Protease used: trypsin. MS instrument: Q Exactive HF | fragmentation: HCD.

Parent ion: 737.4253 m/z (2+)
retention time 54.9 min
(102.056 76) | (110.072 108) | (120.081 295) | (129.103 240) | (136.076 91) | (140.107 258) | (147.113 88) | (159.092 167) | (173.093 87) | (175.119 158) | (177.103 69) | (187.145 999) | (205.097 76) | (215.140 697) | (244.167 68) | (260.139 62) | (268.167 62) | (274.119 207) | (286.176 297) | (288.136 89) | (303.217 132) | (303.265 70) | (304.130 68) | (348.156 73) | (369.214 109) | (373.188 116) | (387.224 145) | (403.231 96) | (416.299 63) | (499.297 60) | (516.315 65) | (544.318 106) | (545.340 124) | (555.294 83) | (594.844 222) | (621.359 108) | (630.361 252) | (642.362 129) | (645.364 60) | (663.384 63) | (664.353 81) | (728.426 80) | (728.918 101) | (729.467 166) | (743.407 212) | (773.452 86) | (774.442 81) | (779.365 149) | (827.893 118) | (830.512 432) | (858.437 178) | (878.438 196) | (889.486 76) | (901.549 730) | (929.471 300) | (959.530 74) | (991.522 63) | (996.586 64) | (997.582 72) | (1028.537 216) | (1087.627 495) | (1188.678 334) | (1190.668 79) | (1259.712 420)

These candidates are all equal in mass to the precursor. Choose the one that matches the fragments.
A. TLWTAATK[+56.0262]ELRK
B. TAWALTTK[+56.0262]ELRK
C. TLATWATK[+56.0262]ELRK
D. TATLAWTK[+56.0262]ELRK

Best fit: C
Tally of matched b and y ions: 10 for A, 7 for B, 16 for C and 10 for D.

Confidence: 90%
Fragment ions:
102.056,immonium E
129.103,y1-18
147.113,y1
159.092,immonium W
173.093,AT internal
187.145,a2
215.140,b2
260.139,TW-28 internal
268.167,b3-18
286.176,b3
288.136,TW internal
303.217,y2
369.214,b4-18
387.224,b4
416.299,y3
544.318,y8^2
545.340,y4
555.294,b5-18
594.844,y9^2
621.359,y10-18^2
630.361,y10^2
728.426,prec-18^2
728.918,prec-17^2
729.467,y5
830.512,y6
901.549,y7
1087.627,y8
1188.678,y9
1259.712,y10